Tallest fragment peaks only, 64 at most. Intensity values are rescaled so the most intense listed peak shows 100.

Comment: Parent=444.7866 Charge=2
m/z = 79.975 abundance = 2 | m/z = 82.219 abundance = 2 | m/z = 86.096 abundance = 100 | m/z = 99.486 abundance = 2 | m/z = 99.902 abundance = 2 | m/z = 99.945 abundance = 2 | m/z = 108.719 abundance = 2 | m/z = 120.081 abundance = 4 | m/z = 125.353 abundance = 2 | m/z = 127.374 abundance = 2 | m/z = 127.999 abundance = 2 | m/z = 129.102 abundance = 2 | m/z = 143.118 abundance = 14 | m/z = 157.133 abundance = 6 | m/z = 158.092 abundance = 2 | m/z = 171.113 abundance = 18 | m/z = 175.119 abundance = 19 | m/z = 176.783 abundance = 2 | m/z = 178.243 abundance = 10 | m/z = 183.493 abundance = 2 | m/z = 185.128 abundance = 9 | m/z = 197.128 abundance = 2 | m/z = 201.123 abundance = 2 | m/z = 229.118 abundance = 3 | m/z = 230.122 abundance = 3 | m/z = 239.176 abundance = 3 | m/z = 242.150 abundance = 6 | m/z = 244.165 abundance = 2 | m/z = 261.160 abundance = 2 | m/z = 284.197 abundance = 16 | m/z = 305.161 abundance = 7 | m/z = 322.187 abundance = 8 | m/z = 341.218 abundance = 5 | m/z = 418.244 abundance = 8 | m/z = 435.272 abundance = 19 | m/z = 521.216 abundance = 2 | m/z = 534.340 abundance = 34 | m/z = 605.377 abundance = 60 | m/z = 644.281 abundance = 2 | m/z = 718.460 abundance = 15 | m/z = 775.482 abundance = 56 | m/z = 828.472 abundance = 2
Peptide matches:
- LGLAVLFR: almost certain
Molecular formula: C43H73N11O9 | Calculated mass: 887.5593 Da | Error: -0.7 ppm | Intensity explained: 89% | Bonds covered: 7 of 7 | Neutral mass: 887.559 Da
Explained peaks: 175.119 is y1, 322.187 is y2, 435.272 is y3, 534.340 is y4, 605.377 is y5, 718.460 is y6, 775.482 is y7, 171.113 is b2, 284.197 is b3, 158.092 is y1-NH3, 305.161 is y2-NH3, 418.244 is y3-NH3, 143.118 is a2, 157.133 is int. LA-CO, 185.128 is int. LA, 242.150 is int. GLA, 261.160 is int. LF, 341.218 is int. GLAV, 86.096 is imm. L/I, 120.081 is imm. F

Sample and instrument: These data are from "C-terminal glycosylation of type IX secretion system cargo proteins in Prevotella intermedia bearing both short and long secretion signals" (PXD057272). This one is from Prevotella intermedia ATCC 25611 = DSM 20706. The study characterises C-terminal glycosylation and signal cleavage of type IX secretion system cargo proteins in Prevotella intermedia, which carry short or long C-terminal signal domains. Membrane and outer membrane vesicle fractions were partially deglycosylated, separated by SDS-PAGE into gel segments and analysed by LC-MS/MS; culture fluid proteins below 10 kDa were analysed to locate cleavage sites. Recorded for this sample: strain: ATCC 25611; medium: brain-heart infusion and tryptic soy broth with hemin, vitamin K and cysteine; time: 24 h growth. The enzyme used for digestion was trypsin. Spectra were acquired on Orbitrap Fusion Lumos.